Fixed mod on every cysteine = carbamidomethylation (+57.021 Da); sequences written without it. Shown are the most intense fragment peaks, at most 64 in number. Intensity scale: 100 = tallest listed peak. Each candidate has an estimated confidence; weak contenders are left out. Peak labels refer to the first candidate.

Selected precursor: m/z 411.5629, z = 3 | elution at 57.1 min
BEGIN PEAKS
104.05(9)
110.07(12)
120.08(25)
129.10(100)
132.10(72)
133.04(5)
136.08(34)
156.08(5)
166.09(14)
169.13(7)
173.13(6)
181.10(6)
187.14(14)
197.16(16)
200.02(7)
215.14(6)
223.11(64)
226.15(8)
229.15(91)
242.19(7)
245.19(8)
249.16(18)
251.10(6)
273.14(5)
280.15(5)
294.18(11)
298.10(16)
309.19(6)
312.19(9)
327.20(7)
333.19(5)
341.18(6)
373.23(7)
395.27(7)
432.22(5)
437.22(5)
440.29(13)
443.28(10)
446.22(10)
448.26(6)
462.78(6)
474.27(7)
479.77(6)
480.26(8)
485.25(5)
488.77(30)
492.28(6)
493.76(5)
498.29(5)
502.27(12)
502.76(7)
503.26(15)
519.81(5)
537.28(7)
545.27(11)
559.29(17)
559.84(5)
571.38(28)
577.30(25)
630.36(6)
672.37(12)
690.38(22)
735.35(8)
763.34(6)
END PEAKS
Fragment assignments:
132.10: y1 +L
229.15: y2 +P
443.28: y4 +TL
242.19: b2 +KI
373.23: b3 +M
502.27: b4 +E
630.36: b5 +K
446.22: b7++ +CT
502.76: b8++ +L
437.22: b7-H2O++
493.76: b8-H2O++
474.27: a4
294.18: int TLP-H2O
312.19: int TLP
503.26: int KCTL
104.05: imm. M
133.04: imm. C(cam)
Ranked matches: {"KIMEKCTLPL": "very high, 99%"}
PTMs: only the fixed ones; Bond coverage: 8 of 9; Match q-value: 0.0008; Protein match: Succinyl-CoA:3-ketoacid coenzyme A transferase 1, mitochondrial (OXCT1, P55809); Protein positions: 451-460; Protein's organism: Homo sapiens; Neutral mass: 1231.667 Da; Cleavage: one end was not made by the enzyme; Order not fixed by the main ion series: K1-I2

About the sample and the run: The sample derives from Homo sapiens. Sarkosyl-insoluble filaments were extracted from cortex of individuals with FTLD-TDP Type C and analysed by chymotryptic peptide mass spectrometry. The aim was to identify the proteins that make up the filaments, including ANXA11 together with TDP-43. Runs are STAGE-tip peptide fractions from two individuals. The sample: material: prefrontal cortex, sarkosyl-insoluble filament extract; clinical group: FTLD-TDP type C; extract: sarkosyl-insoluble, chymotrypsin digest; fraction: 3. Enzyme: chymotrypsin. MS2 spectra: HCD, acquired on Q Exactive Plus.